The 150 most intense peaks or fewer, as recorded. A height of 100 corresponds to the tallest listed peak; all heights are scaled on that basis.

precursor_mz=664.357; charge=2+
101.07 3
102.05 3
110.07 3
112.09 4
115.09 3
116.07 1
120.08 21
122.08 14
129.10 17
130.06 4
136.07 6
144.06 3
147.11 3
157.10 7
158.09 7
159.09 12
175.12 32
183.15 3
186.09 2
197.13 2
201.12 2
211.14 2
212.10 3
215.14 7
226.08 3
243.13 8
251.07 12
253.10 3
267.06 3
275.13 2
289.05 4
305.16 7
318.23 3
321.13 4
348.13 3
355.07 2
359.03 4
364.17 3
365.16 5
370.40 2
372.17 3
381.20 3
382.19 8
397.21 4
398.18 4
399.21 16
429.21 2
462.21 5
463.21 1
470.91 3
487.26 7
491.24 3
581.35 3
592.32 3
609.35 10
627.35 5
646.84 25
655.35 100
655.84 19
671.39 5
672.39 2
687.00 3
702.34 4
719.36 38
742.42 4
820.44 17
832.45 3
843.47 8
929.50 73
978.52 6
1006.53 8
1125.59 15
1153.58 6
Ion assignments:
101.07: a1
112.09: immonium R-17
120.08: immonium F
158.09: y1-17
159.09: immonium W
175.12: y1
183.15: PL-28 internal
211.14: PL internal
212.10: PN internal
226.08: b2-17
305.16: y2-17
381.20: b3-18
382.19: b3-17
399.21: b3
491.24: y3-17
581.35: a5
592.32: b5-17
609.35: b5
655.35: parent-18^2
655.84: parent-17^2
702.34: y5-17
719.36: y5
820.44: b7
832.45: y6
929.50: y7
978.52: a8
1006.53: b8
1125.59: a9
1153.58: b9
Rank 1: QNRPLPNWFR
Estimated probability: 99%
Modified residues: none
Elemental formula: C61H90N20O14
Share of listed intensity explained: 67%
Bonds covered: 6 of 9
Neutral mass: 1326.699 Da

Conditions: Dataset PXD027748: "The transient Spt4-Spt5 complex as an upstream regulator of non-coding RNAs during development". The sample analysed here came from Paramecium tetraurelia. Sample conditions: material: whole-cell extract; time: beginning of sexual cycle (meiosis); medium: WGP medium, then starved; extract: anti-FLAG immunoprecipitate. For digestion, trypsin was used. Analysis was carried out on Q Exactive.